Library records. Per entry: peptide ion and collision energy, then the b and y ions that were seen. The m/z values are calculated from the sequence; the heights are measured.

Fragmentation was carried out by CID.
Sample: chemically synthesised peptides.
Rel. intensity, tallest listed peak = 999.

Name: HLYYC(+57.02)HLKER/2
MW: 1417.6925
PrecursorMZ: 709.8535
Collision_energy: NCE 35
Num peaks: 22
251.150 411 b2
304.162 31 y2
414.214 89 b3
432.257 67 y3
437.687 22 b6++
494.229 16 b7++
503.250 21 y7++
545.341 88 y4
577.277 64 b4
584.782 147 y8++
622.798 77 b9++
641.324 424 y9++
682.399 196 y5
737.308 41 b5
842.430 165 y6
874.366 51 b6
987.451 32 b7
1005.493 553 y7
1115.546 45 b8
1168.557 999 y8
1244.588 52 b9
1281.641 89 y9

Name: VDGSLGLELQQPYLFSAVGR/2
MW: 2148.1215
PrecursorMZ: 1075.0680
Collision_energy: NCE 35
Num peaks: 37
331.209 16 y3
359.156 1 b4
402.246 22 y4
472.240 3 b5
489.278 110 y5
529.262 1 b6
569.306 5 y10++
633.336 4 y11++
636.346 200 y6
642.346 9 b7
749.430 100 y7
754.399 21 y13++
771.388 26 b8
810.941 1 y14++
839.452 11 y15++
884.472 39 b9
895.994 9 y16++
912.494 38 y8
939.510 15 y17++
1009.547 999 y9
1012.531 142 b10
1025.534 22 y19++
1137.605 345 y10
1140.589 293 b11
1237.642 7 b12
1265.664 26 y11
1378.748 25 y12
1400.706 35 b13
1507.790 12 y13
1513.790 71 b14
1660.858 87 b15
1677.896 14 y15
1747.890 18 b16
1790.980 3 y16
1818.927 17 b17
1917.996 65 b18
1975.017 9 b19

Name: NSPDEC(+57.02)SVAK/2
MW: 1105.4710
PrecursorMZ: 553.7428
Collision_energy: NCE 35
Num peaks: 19
202.082 118 b2
218.150 16 y2
299.135 5 b3
317.218 9 y3
347.165 23 y6++
404.250 14 y4
404.679 14 y7++
414.162 47 b4
453.205 999 y8++
496.721 116 y9++
543.205 20 b5
564.281 24 y5
693.324 24 y6
790.267 1 b7
808.351 28 y7
889.336 15 b8
905.403 622 y8
960.373 39 b9
992.435 2 y9

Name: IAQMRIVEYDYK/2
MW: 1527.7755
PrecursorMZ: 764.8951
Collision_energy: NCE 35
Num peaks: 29
310.176 354 y2
313.187 7 b3
357.210 2 b6++
425.203 46 y3
444.228 2 b4
465.234 2 y7++
471.265 6 b8++
543.285 5 y8++
552.797 7 b9++
588.266 166 y4
600.329 37 b5
608.805 3 y9++
610.311 19 b10++
672.834 38 y10++
691.842 7 b11++
708.353 31 y11++
713.413 40 b6
717.309 82 y5
812.481 139 b7
816.377 30 y6
929.461 23 y7
941.524 326 b8
1085.563 8 y8
1104.587 113 b9
1216.603 15 y9
1219.614 999 b10
1344.662 5 y10
1382.677 147 b11
1415.699 3 y11

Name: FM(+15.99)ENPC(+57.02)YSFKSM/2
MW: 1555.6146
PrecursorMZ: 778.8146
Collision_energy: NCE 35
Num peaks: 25
237.090 36 y2
295.111 199 b2
365.185 171 y3
424.154 107 b3
510.220 67 y8++
512.254 195 y4
538.197 346 b4
567.241 28 y9++
599.286 443 y5
635.249 72 b5
660.773 55 b10++
704.289 693 b11++
705.280 320 y11++
762.349 319 y6
795.280 92 b6
922.380 66 y7
958.343 416 b7
1019.432 999 y8
1045.375 205 b8
1133.475 268 y9
1192.444 363 b9
1262.518 421 y10
1320.539 91 b10
1407.571 8 b11
1409.553 7 y11

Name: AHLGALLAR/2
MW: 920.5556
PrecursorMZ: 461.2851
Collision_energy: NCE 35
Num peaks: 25
175.119 22 y1
190.108 1 b4++
209.103 675 b2
225.627 3 b5++
236.666 1 y4++
246.156 31 y2
272.184 1 y5++
282.169 1 b6++
300.695 1 y6++
322.187 575 b3
338.711 1 b7++
357.237 2 y7++
359.240 51 y3
374.229 1 b8++
379.209 33 b4
425.767 284 y8++
450.246 57 b5
472.324 85 y4
543.361 73 y5
563.330 41 b6
600.383 933 y6
676.414 34 b7
713.467 999 y7
747.451 26 b8
850.526 2 y8

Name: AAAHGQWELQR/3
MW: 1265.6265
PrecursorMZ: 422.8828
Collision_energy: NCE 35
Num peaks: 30
143.081 44 b2
152.092 2 y2++
175.119 63 y1
176.092 4 b4++
204.603 1 b5++
208.634 76 y3++
214.119 7 b3
268.632 46 b6++
273.156 13 y4++
303.178 281 y2
351.178 22 b4
361.672 305 b7++
366.195 168 y5++
416.262 999 y3
426.193 7 b8++
430.225 4 y6++
458.735 9 y7++
482.735 232 b9++
527.265 61 y8++
536.258 190 b6
545.304 360 y4
546.765 110 b10++
562.783 403 y9++
598.302 154 y10++
722.337 135 b7
731.383 75 y5
851.379 63 b8
859.442 1 y6
916.464 4 y7
964.464 3 b9

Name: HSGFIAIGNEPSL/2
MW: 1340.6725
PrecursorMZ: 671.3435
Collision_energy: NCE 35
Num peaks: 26
219.134 28 y2
225.098 5 b2
282.120 3 b3
307.158 1 b6++
316.187 450 y3
429.188 49 b4
445.229 58 y4
449.233 3 b9++
513.754 45 b10++
542.272 192 b5
559.272 26 y5
562.280 37 b11++
605.796 610 b12++
613.309 264 b6
616.294 803 y6
726.393 999 b7
729.378 247 y7
783.415 59 b8
800.415 172 y8
897.458 110 b9
913.499 63 y9
1026.500 743 b10
1060.567 3 y10
1117.589 2 y11
1123.553 4 b11
1210.585 33 b12

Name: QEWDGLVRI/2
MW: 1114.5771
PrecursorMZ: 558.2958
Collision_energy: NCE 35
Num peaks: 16
258.108 62 b2
279.192 3 y5++
288.203 581 y2
387.271 535 y3
429.745 206 y7++
444.188 280 b3
492.749 999 b8++
494.267 34 y8++
500.355 170 y4
557.377 5 y5
616.236 13 b5
672.404 218 y6
729.320 52 b6
828.389 56 b7
858.483 240 y7
984.490 41 b8

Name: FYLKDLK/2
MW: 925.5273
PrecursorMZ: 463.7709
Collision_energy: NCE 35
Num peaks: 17
147.113 47 y1
252.163 1 y4++
260.197 752 y2
276.663 1 b4++
308.705 2 y5++
311.139 83 b2
334.176 1 b5++
375.224 20 y3
390.237 25 y6++
390.718 25 b6++
424.223 28 b3
503.319 45 y4
552.318 60 b4
616.403 263 y5
667.345 999 b5
779.466 30 y6
780.429 41 b6

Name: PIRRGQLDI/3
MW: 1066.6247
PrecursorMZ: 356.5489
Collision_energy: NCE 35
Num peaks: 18
132.102 139 y1
184.126 2 b3++
211.144 5 b2
247.129 80 y2
262.177 2 b4++
290.688 7 b5++
351.201 1 y6++
360.213 1 y3
411.259 399 b7++
429.251 12 y7++
468.772 999 b8++
485.793 23 y8++
488.271 2 y4
523.346 1 b4
545.293 1 y5
580.368 3 b5
708.426 1 b6
821.510 1 b7

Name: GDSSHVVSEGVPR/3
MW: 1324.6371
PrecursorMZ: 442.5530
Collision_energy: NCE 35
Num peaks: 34
136.589 8 y2++
173.056 74 b2
175.119 30 y1
186.124 10 y3++
214.634 16 y4++
260.088 16 b3
272.172 523 y2
279.156 65 y5++
292.127 7 b6++
322.672 488 y6++
341.661 467 b7++
371.240 186 y3
372.206 78 y7++
385.177 180 b8++
421.740 15 y8++
428.262 999 y4
449.699 125 b9++
478.209 178 b10++
484.179 13 b5
490.270 22 y9++
527.744 178 b11++
533.786 44 y10++
557.304 184 y5
577.302 668 y11++
583.247 58 b6
634.815 3 y12++
644.336 426 y6
682.315 418 b7
743.405 9 y7
769.348 82 b8
842.473 3 y8
898.390 14 b9
955.412 37 b10
1054.480 4 b11

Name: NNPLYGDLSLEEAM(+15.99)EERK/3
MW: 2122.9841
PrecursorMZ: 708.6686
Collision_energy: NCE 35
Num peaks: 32
229.093 22 b2
281.153 3 y4++
303.214 5 y2
326.146 7 b3
390.189 3 y6++
432.257 7 y3
439.230 12 b4
519.232 3 y8++
561.299 10 y4
602.293 24 b5
619.290 11 y10++
659.315 29 b6
675.832 65 y11++
733.346 21 y12++
761.856 217 y13++
774.342 8 b7
779.372 5 y6
843.388 178 y14++
887.426 7 b8
899.930 94 y15++
908.414 5 y7
948.456 999 y16++
974.458 11 b9
989.447 12 b17++
1005.478 4 y17++
1037.457 2 y8
1087.542 2 b10
1150.541 2 y9
1216.584 3 b11
1237.573 1 y10
1345.627 1 b12
1350.657 1 y11

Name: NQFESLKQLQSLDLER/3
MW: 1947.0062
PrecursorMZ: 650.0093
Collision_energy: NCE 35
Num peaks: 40
209.126 14 y3++
243.109 81 b2
304.162 12 y2
323.182 3 y5++
366.698 6 y6++
390.177 48 b3
417.246 59 y3
424.219 2 b7++
430.727 15 y7++
487.269 13 y8++
488.248 31 b8++
519.220 35 b4
532.273 119 y4
544.790 61 b9++
551.299 12 y9++
606.252 37 b5
608.820 123 b10++
615.346 69 y10++
645.357 15 y5
671.888 36 y11++
708.878 26 b12++
715.404 153 y12++
719.336 24 b6
732.389 232 y6
766.391 32 b13++
779.925 240 y13++
822.933 18 b14++
847.431 20 b7
853.460 999 y14++
860.447 118 y7
887.455 21 b15++
917.489 8 y15++
973.531 17 y8
975.489 33 b8
1088.573 29 b9
1101.590 6 y9
1216.632 3 b10
1229.685 1 y10
1303.664 1 b11
1531.775 1 b13